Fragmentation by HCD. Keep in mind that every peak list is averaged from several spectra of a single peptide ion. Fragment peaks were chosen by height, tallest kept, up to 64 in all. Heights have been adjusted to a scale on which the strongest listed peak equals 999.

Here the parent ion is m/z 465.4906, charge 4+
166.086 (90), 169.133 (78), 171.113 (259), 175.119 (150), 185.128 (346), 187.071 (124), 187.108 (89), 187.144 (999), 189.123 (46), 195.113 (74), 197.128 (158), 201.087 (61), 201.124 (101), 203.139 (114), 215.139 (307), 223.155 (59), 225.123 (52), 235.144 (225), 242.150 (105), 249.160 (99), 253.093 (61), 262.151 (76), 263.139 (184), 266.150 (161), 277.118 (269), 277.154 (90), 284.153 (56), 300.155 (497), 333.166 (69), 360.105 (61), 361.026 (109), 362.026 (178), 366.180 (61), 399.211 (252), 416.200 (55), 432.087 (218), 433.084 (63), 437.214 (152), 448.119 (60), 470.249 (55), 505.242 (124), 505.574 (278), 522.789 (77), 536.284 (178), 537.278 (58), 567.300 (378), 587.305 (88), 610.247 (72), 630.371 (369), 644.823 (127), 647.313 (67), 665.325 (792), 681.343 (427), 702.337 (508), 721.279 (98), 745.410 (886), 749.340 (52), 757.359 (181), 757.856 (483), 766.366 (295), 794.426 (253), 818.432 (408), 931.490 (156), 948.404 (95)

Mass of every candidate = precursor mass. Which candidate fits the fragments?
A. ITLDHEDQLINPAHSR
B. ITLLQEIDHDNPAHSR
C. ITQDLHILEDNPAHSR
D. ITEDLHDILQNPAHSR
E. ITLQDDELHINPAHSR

E, sequence ITLQDDELHINPAHSR.

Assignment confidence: 99%
Interpreted peaks: 187.144 [a2], 702.337 [y12^2], 757.856 [y13-NH3^2], 681.343 [y6], 567.300 [y5], 215.139 [b2], 766.366 [y13^2], 794.426 [y7], 399.211 [y3], 757.359 [y13-H2O^2], 197.128 [b2-H2O], 931.490 [y8], 437.214 [y15^4], 175.119 [y1], 644.823 [y11^2], 587.305 [y10^2], 522.789 [y9^2], 262.151 [y2], 360.105 [internal-DDE], 284.153 [y5^2], 470.249 [y4]